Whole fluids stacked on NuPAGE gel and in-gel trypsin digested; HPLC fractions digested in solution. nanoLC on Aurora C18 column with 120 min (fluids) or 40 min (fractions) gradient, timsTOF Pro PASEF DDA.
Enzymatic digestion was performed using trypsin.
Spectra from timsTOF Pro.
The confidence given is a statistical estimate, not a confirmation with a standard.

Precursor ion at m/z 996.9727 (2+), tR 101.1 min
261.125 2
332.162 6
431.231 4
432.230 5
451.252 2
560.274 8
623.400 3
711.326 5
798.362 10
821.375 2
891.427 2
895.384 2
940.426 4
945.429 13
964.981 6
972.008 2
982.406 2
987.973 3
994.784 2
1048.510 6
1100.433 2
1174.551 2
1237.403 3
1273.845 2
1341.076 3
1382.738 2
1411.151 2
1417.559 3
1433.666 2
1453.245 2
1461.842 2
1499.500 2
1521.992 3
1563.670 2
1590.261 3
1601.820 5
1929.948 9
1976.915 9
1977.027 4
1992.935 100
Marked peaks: 711.326: y7, 798.362: y8 +S, 945.429: y9 +F, 1433.666: y13, 940.426: y17 2+, 261.125: b2 +LM(+15.99), 332.162: b3 +A, 431.231: b4 +V, 560.274: b5 +E, 1048.510: b9, 1992.935: parent
Interpretation: LM(+15.99)AVENFNLFSSDGYAAK
Probability correct: 99%
Competing matches: none close
Formula: C89H133N21O29S
Share of listed intensity explained: 63%
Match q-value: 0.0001
Residues the ladder does not order: N6-L9, S12-K18